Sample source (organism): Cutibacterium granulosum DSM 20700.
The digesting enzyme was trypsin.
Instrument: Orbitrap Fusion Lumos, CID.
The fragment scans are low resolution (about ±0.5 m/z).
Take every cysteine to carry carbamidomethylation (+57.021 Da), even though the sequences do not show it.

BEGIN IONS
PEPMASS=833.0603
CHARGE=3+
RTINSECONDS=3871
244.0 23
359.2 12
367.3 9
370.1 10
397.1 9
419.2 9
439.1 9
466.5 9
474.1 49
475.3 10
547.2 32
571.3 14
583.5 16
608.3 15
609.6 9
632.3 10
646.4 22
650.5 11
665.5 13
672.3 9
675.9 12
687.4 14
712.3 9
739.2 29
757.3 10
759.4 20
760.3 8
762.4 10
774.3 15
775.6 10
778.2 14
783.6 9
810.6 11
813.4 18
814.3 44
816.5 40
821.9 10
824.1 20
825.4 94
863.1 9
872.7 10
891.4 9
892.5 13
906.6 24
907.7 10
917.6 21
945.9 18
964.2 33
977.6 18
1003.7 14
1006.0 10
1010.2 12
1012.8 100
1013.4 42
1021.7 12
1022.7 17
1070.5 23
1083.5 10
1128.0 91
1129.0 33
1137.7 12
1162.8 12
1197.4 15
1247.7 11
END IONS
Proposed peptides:
1. NEDDPSDVICVGSLAELSQHVGR 0.90
Modified residues: only the fixed ones
Chemical formula: C102H165N31O40S
Share of listed intensity explained: 24%
Bonds covered: 7 of 22
Measured neutral mass: 2496.159 Da
Order taken from the database: N1-E2, S6-D7, C10-R23
Interpreted peaks: [(244.0, "b2"), (359.2, "b3"), (474.1, "b4"), (475.3, "b4 isotope"), (571.3, "b5"), (757.3, "y14(2+)"), (813.4, "y15(2+)"), (863.1, "y16(2+)"), (964.2, "y18(2+)"), (1012.8, "y19(2+)"), (1070.5, "y20(2+)")]